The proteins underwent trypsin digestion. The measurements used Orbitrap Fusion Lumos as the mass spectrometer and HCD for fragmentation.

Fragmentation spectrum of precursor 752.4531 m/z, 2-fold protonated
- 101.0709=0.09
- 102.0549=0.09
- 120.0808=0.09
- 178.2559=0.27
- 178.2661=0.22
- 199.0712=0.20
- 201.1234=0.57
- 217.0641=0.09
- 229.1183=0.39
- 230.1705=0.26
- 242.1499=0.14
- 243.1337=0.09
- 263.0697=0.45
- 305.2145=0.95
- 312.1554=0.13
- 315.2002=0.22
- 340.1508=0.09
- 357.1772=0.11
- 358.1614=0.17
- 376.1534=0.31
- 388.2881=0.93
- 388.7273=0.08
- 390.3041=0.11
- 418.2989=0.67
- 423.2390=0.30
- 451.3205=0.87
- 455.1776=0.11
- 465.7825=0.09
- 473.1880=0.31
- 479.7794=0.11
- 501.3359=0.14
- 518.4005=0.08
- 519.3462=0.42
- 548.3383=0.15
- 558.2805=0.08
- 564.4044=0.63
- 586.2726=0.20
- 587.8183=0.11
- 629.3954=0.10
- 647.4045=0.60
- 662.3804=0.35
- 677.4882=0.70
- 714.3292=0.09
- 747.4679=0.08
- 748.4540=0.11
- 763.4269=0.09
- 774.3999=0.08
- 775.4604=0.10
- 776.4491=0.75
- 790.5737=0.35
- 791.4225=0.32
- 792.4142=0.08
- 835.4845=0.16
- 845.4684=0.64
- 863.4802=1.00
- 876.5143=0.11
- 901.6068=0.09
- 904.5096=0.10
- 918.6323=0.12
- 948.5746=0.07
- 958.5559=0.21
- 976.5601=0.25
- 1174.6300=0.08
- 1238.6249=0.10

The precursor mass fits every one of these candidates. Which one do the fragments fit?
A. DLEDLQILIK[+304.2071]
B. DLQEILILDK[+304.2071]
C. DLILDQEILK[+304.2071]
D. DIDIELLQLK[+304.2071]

A
Ion types: b and y; matched: 10 for A, 3 for B, 4 for C and 5 for D.

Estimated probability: 0.99
Ion assignments:
101.0709 immonium Q
102.0549 immonium E
201.1234 a2
229.1183 b2
305.2145 cleaved tag
340.1508 b3-H2O
357.1772 DLQ internal
358.1614 b3
451.3205 y1
455.1776 b4-H2O
473.1880 b4
558.2805 a5
564.4044 y2
586.2726 b5
629.3954 y8-H2O 2+
677.4882 y3
714.3292 b6
790.5737 y4
901.6068 y5-NH3
918.6323 y5